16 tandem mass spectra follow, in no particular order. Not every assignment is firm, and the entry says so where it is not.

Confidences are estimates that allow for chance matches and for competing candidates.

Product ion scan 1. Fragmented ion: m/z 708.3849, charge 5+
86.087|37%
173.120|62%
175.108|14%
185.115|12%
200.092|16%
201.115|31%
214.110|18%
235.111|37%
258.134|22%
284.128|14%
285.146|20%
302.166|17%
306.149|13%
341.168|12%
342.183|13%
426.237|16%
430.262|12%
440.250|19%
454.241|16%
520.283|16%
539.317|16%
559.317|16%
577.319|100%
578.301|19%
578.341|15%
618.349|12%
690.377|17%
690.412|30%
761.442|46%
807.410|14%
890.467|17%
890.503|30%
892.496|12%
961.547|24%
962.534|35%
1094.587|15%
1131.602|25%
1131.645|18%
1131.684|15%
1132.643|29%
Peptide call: SLTGVVNAQALTSAFSPHTKPWIGLAEALGTLMR (60%)
Assignments: 302.166 = b3+, 440.250 = b5-H2O+, 454.241 = internal-PWIG, 520.283 = y4+, 539.317 = b6-H2O+, 690.377 = y6+, 890.467 = y8+, 1131.602 = y11+

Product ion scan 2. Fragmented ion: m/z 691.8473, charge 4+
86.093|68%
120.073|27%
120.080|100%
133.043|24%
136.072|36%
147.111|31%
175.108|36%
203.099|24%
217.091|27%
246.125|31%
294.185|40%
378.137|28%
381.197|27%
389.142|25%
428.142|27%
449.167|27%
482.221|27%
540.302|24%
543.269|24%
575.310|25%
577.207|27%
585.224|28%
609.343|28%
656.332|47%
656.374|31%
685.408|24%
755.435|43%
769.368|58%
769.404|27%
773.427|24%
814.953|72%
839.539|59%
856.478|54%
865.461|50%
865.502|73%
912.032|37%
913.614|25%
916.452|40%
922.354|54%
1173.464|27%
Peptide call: TTSGDDAC(cam)NLTSFRPATLTVTNFFK (90%)
From protein: Dedicator of cytokinesis protein 7 (DOCK7, Q96N67)
Order taken from the database: S3-D6, A7-L10, S12-V20, T21-F23
Assignments: 86.093 = immonium L/I, 120.080 = immonium F, 133.043 = immonium C(cam), 147.111 = y1+, 175.108 = a2+, 203.099 = b2+, 294.185 = y2+, 577.207 = b6+, 656.332 = y5+, 814.953 = y14++, 856.478 = y15-H2O++, 865.461 = y15++

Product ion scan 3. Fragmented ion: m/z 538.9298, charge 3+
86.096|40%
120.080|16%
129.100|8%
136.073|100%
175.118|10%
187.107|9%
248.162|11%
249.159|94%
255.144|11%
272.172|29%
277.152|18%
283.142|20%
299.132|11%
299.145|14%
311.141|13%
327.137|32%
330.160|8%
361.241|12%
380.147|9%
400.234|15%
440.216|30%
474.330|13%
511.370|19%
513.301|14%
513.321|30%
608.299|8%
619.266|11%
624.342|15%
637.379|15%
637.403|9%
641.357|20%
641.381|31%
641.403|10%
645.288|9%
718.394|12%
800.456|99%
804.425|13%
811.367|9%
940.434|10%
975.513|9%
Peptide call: FYTDLNGYQIQPR (99%)
From protein: Alpha-mannosidase 2 (MAN2A1, Q16706)
Order taken from the database: F1-Y2, T3-L5, N6-G7
Assignments: 86.096 = immonium L/I, 120.080 = immonium F, 136.073 = immonium Y, 175.118 = y1+, 255.144 = y2-NH3+, 272.172 = y2+, 283.142 = a2+, 311.141 = b2+, 380.147 = internal-YTD, 400.234 = y3+, 513.321 = y4+, 624.342 = y5-NH3+, 641.381 = y5+, 804.425 = y6+, 811.367 = b7+, 975.513 = y8+

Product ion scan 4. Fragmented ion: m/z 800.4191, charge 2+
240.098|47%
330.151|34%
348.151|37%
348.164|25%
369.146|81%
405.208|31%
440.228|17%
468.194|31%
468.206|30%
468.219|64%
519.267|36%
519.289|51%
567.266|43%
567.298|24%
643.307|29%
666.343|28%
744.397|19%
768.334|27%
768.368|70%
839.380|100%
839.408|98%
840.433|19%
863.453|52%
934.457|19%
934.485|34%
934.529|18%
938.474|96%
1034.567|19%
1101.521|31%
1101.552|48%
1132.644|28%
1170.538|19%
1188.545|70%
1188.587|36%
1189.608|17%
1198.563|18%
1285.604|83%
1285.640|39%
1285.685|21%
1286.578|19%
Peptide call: (pyro)-QQEVVVAGSSLPTSSK (90%)
From protein: Golgi resident protein GCP60 (ACBD3, Q9H3P7)
Order taken from the database: Q1-Q2, G8-K16
Assignments: 240.098 = b2+, 369.146 = b3+, 468.206 = b4+, 666.343 = b6+, 863.453 = y9+, 934.485 = y10+

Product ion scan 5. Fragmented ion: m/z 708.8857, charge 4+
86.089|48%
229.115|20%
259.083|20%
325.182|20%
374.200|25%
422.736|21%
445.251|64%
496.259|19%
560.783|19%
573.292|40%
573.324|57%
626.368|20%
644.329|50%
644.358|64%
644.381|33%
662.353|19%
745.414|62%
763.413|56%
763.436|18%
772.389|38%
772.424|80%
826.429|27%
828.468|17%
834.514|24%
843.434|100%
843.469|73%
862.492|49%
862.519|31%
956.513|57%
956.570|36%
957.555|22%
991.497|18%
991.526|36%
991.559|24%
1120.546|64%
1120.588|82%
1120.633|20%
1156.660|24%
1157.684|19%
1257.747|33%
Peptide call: YRAGTLTVEELGATLTSLLAQAQAQAR (90%)
From protein: Epiplakin (EPPK1, P58107)
Order taken from the database: Y1-L6, L11-T16, S17-L18, A20-Q21, A22-Q23, A24-R27
Assignments: 422.736 = b8-H2O++, 445.251 = y4+, 496.259 = b9++, 560.783 = b10++, 644.358 = y6+, 662.353 = b6+, 745.414 = b7-H2O+, 763.413 = b7+, 826.429 = y8-NH3+, 843.434 = y8+, 862.492 = b8+, 956.513 = y9+, 991.526 = b9+, 1120.546 = b10+, 1156.660 = y11+

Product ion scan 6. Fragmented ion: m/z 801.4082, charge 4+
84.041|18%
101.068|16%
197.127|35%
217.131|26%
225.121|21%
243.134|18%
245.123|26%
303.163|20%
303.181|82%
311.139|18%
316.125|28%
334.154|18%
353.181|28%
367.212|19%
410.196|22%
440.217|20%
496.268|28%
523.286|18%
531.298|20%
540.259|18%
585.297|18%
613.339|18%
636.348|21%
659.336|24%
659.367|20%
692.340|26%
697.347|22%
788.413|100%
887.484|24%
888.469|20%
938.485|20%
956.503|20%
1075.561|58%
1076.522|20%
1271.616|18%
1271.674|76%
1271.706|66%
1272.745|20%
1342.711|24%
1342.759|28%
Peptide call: ELQGLATNQPFFWEAQAPVSTVEQLDQR (60%)
Assignments: 225.121 = b2-H2O+, 243.134 = b2+, 303.181 = y2+, 353.181 = b3-H2O+, 410.196 = b4-H2O+, 523.286 = b5-H2O+, 531.298 = y4+, 636.348 = y11++, 659.336 = y5+, 788.413 = y6+, 887.484 = y7+, 938.485 = b9-NH3+, 1075.561 = y9+, 1271.674 = y11+, 1342.711 = y12+

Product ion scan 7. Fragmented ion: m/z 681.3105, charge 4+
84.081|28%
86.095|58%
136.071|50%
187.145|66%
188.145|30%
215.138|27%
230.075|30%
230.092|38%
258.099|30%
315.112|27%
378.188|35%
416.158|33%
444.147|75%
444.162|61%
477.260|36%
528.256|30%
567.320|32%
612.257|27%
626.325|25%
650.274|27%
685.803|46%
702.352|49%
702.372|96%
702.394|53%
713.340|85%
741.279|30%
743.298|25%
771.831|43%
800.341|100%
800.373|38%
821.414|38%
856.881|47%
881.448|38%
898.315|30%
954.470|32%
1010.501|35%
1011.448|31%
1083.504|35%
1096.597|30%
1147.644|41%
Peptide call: LGVPC(cam)GEPAELGGDASEEDHPQVC(cam)AK (90%)
From protein: Isoform 2 of Sal-like protein 2 (SALL2, Q9Y467-3)
Order taken from the database: L1-E7, P8-E10, G13-D14, S16-E17, E18-H20, P21-V23, C24-K26
Assignments: 84.081 = immonium K-NH3, 86.095 = immonium L/I, 315.112 = internal-PC(cam)G, 378.188 = y3+, 650.274 = y11++, 685.803 = y12++, 702.352 = y6+, 713.340 = b7+, 771.831 = y14++, 800.341 = y15++, 856.881 = y16++, 1083.504 = y9+

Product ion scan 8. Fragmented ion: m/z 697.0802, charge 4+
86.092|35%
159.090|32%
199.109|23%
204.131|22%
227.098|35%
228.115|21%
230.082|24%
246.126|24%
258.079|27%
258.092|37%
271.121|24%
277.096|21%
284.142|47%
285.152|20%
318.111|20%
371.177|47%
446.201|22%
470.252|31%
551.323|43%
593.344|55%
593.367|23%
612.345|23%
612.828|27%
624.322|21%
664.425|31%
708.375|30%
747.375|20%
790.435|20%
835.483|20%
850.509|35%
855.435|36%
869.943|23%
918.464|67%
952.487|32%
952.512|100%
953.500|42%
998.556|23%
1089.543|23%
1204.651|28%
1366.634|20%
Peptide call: MEGYPWWPC(cam)LVYNHPFDGTFIR (90%)
From protein: DNA mismatch repair protein Msh6 (MSH6, P52701)
Order taken from the database: M1-G3, Y4-W7, P8-V11, Y12-N13, G18-R22
Assignments: 159.090 = immonium W, 318.111 = b3+, 371.177 = internal-PC(cam)L, 593.344 = y5+, 708.375 = y6+, 855.435 = y7+, 918.464 = y15++, 952.487 = y8+, 1089.543 = y9+, 1366.634 = y11+

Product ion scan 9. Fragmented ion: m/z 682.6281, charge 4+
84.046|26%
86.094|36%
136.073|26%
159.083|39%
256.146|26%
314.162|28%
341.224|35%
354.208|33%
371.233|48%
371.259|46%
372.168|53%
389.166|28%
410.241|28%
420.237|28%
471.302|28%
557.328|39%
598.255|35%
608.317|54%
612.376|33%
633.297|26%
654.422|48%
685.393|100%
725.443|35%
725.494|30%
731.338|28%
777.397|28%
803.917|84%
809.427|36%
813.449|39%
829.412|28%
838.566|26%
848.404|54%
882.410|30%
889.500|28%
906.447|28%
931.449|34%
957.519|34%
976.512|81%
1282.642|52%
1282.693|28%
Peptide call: ALSNILLLPWPNLPENEQQWPVR (90%)
From protein: Exportin-6 (XPO6, Q96QU8)
Order taken from the database: A1-L6, P9-W10, P11-L13, P14-E17, W20-R23
Assignments: 84.046 = immonium E-H2O, 341.224 = internal-NIL, 557.328 = y4+, 598.255 = internal-PENEQ, 612.376 = b6+, 633.297 = y10-NH3++, 685.393 = y5+, 803.917 = y13++, 813.449 = y6+, 838.566 = b8+, 1282.642 = y10+

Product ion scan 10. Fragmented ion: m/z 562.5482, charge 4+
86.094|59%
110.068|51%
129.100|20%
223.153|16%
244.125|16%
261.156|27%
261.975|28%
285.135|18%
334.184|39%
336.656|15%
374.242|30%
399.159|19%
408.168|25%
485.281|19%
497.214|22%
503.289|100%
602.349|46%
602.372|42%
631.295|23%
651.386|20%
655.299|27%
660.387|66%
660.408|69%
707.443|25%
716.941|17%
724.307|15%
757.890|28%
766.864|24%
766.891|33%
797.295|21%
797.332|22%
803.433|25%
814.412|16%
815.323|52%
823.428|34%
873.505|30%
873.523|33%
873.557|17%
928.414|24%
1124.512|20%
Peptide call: DPFHASC(cam)LPVHIGTLVELNK (99%)
From protein: Cell division cycle protein 16 homolog (CDC16, Q13042)
Order taken from the database: D1-H4, A5-C7, P9-V10, G13-T14, N19-K20
Assignments: 86.094 = immonium L/I, 244.125 = y2-NH3+, 261.156 = y2+, 285.135 = internal-FH, 374.242 = y3+, 399.159 = b7-H2O++, 408.168 = b7++, 485.281 = y4-H2O+, 497.214 = b4+, 503.289 = y4+, 602.349 = y5+, 631.295 = b11++, 651.386 = y12-H2O++, 660.387 = y12++, 716.941 = y13++, 766.864 = b14++, 797.295 = b7-H2O+, 814.412 = b15-H2O++, 815.323 = b7+, 873.505 = y8+, 928.414 = b8+, 1124.512 = b10+

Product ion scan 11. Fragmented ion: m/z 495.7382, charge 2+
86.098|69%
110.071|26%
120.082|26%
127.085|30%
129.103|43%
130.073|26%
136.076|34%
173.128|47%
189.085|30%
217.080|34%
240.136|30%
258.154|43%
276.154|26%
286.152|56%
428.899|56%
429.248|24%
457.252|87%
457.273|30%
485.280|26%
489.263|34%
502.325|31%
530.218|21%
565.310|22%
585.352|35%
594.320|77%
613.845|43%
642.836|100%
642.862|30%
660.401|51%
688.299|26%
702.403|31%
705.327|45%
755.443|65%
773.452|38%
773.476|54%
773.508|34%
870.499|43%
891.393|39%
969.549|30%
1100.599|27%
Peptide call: VWQWDEK (90%)
From protein: Transcription elongation factor SPT6 (SUPT6H, Q7KZ85)
Order taken from the database: Q3-D5, E6-K7
Assignments: 129.103 = y1-H2O+, 276.154 = y2+, 286.152 = b2+, 688.299 = y5-NH3+, 705.327 = y5+, 891.393 = y6+

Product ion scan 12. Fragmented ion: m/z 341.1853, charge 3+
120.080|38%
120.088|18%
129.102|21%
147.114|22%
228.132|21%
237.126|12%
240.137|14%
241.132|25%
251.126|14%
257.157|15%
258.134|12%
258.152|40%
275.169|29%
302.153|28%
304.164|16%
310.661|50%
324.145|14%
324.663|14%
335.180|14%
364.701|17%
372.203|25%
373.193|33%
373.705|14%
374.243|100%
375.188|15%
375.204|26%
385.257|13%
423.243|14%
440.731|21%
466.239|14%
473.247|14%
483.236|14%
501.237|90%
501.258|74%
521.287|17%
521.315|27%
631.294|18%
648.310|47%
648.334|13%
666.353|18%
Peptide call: TRNEFVQK (99%)
From protein: Protein polybromo-1 (PBRM1, Q86U86)
Order taken from the database: T1-R2
Assignments: 120.080 = immonium F, 129.102 = y1-H2O+, 147.114 = y1+, 241.132 = b2-NH3+, 251.126 = b4++, 258.152 = b2+, 275.169 = y2+, 324.663 = b5++, 335.180 = p-H2O+++, 372.203 = b3+, 374.243 = y3+, 375.204 = internal-FVQ, 473.247 = a4+, 483.236 = b4-H2O+, 501.237 = b4+, 521.315 = y4+, 631.294 = b5-NH3+, 648.310 = b5+

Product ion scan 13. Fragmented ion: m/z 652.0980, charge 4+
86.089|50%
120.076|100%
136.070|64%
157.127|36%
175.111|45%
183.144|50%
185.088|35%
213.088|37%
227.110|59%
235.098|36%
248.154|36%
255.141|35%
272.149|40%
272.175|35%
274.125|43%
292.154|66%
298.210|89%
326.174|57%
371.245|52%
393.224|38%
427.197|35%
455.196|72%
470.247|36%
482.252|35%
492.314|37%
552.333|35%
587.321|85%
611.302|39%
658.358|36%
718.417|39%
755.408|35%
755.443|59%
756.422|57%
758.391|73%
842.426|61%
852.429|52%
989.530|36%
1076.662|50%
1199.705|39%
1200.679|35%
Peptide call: AILLPDLSEPNNEPLFSPASEVPR (90%)
From protein: Protein ELYS (AHCTF1, Q8WYP5)
Order taken from the database: A1-L3, L4-L15, F16-S17, S20-E21, P23-R24
Assignments: 255.141 = y2-NH3+, 272.175 = y2+, 298.210 = b3+, 326.174 = internal-LPD, 371.245 = y3+, 455.196 = internal-EPNN, 587.321 = y5+, 658.358 = y6+, 755.408 = y7+, 989.530 = y9+

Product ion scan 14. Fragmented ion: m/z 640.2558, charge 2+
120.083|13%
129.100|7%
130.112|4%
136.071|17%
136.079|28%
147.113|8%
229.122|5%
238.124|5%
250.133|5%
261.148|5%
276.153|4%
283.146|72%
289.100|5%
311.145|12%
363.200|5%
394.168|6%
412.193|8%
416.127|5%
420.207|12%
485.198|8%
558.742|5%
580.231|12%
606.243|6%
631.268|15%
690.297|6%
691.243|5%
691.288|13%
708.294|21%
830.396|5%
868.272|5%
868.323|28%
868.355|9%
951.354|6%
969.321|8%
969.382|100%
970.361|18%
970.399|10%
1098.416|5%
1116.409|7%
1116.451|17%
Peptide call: YFTC(cam)QC(cam)GSEK (99%)
From protein: Histone-lysine N-methyltransferase EHMT2 (EHMT2, Q96KQ7)
Order taken from the database: G7-S8
Assignments: 120.083 = immonium F, 147.113 = y1+, 276.153 = y2+, 283.146 = a2+, 311.145 = b2+, 412.193 = b3+, 420.207 = y4+, 485.198 = y8++, 580.231 = y5+, 690.297 = y6-H2O+, 708.294 = y6+, 868.323 = y7+, 951.354 = y8-H2O+, 969.382 = y8+, 1098.416 = y9-H2O+, 1116.451 = y9+

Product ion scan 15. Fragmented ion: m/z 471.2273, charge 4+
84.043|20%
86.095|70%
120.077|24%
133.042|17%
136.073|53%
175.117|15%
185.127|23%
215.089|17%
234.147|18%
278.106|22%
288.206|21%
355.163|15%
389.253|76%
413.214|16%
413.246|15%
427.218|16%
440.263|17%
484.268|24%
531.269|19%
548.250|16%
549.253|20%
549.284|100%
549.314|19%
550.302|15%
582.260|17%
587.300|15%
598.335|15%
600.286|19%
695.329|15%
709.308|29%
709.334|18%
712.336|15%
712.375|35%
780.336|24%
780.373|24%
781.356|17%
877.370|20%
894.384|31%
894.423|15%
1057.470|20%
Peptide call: LALDGQNIYNAC(cam)C(cam)TLR (99%)
From protein: Polypyrimidine tract-binding protein 2 (PTBP2, Q9UKA9)
Order taken from the database: L1-A2, L3-D4, G5-N7
Assignments: 86.095 = immonium L/I, 133.042 = immonium C(cam), 136.073 = immonium Y, 175.117 = y1+, 185.127 = b2+, 288.206 = y2+, 355.163 = y5++, 389.253 = y3+, 413.214 = internal-GQNI, 413.246 = b4+, 531.269 = y4-H2O+, 549.284 = y4+, 695.329 = b7-NH3+, 709.308 = y5+, 712.375 = b7+, 780.336 = y6+, 877.370 = y7-NH3+, 894.384 = y7+, 1057.470 = y8+

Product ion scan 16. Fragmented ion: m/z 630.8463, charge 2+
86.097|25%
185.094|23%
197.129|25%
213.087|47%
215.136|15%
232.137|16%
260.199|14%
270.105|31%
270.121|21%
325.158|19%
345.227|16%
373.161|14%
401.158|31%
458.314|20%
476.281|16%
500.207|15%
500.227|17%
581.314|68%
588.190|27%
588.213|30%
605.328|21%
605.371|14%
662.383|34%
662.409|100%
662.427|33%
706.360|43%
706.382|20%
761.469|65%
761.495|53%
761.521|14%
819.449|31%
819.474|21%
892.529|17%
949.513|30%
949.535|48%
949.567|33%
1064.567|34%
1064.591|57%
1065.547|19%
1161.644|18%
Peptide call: VPDGMVGFIIGR (99%)
From protein: Far upstream element-binding protein 1 (FUBP1, Q96AE4)
Order taken from the database: G11-R12
Assignments: 86.097 = immonium L/I, 197.129 = b2+, 232.137 = y2+, 345.227 = y3+, 458.314 = y4+, 500.227 = b5+, 581.314 = y11++, 605.371 = y5+, 662.409 = y6+, 761.469 = y7+, 892.529 = y8+, 949.535 = y9+, 1064.567 = y10+

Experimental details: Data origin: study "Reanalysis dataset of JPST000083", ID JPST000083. Organism: Homo sapiens. Deep proteome profiling of a human induced pluripotent stem cell line by single-shot LC-MS/MS on a two-meter monolithic silica C18 capillary column without prefractionation. there are no experimental groups. For digestion, trypsin was used. Which instrument? TripleTOF 5600.